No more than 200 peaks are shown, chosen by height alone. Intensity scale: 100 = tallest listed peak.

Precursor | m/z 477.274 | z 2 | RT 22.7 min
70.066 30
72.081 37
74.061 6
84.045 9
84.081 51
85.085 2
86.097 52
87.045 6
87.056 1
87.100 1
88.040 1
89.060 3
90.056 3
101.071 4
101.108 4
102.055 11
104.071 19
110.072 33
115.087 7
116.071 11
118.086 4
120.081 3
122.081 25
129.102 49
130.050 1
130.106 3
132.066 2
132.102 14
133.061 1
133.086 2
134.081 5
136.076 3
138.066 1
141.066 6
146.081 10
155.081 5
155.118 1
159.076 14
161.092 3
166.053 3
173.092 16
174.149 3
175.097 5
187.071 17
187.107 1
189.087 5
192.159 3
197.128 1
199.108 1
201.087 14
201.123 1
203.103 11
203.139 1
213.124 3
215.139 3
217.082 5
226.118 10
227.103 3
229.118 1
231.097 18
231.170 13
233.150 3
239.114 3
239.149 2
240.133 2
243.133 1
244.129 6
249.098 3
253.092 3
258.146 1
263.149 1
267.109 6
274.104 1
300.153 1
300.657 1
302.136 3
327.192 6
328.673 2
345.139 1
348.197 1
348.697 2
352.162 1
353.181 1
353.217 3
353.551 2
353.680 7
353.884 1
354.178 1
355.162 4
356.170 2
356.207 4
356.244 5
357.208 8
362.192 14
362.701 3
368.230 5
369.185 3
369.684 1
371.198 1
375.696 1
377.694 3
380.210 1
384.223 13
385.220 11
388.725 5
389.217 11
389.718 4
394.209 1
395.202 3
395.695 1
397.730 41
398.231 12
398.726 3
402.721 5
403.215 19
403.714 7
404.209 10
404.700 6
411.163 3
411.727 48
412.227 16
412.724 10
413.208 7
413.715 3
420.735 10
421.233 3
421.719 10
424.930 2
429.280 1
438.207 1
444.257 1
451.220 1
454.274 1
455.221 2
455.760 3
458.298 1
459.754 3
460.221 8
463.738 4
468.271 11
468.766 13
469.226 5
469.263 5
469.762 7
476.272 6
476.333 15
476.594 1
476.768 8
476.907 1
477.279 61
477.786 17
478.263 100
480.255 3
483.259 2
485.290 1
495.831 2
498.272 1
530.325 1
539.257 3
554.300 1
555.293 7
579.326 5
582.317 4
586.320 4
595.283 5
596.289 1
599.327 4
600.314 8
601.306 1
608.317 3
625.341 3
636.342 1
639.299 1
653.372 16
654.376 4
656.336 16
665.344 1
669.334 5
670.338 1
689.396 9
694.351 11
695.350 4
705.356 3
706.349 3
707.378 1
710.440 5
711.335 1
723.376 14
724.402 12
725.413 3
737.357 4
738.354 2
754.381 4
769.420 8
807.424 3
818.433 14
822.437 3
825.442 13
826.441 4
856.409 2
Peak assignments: 86.097: imm L/I | 84.081: imm K-NH3 | 411.727: b7^2+ | 72.081: imm V | 110.072: imm H | 403.215: b7-NH3^2+ | 412.227: b7^2+ 13C | 132.102: y1 | 723.376: b6 | 362.192: b6^2+ | 825.442: y7 | 231.170: y2 | 468.271: precursor-H2O^2+ | 226.118: b2-H2O | 353.680: b6-NH3^2+ | 403.714: b7-NH3^2+ 13C | 244.129: b2 | 402.721: b7-H2O^2+ | 368.230: y3 | 586.320: b5 | 101.108: a1 | 826.441: y7 13C | 227.103: b2-NH3 | 706.349: b6-NH3 | 480.255: internal KVDH | 483.259: y4 | 85.085: imm K-NH3 13C | 352.162: internal VDH | 87.100: imm L/I 13C | 354.178: b6-NH3^2+ 13C | 88.040: imm D
Candidates:
1. KDKVDHVI, 99%
Elemental formula: C42H72N12O13; Theoretical neutral mass: 952.5342 Da; Explained intensity: 27%; Cleavages seen: 6 of 7; Protein: Cullin-4A (CUL4A, Q13619); Location: 369-376; Order not shown by the fragments: K3-V4

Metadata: The material is from Homo sapiens. Sample details: strain: HMy2.C1R transfected with HLA-B*40:02; material: B lymphoblastoid cells; extract: HLA class I-bound peptides (W6/32 immunoaffinity, acid elution). Was there a digestion step? No, the peptides were measured without protease treatment. Fragmentation was carried out by HCD, with Q Exactive as the instrument.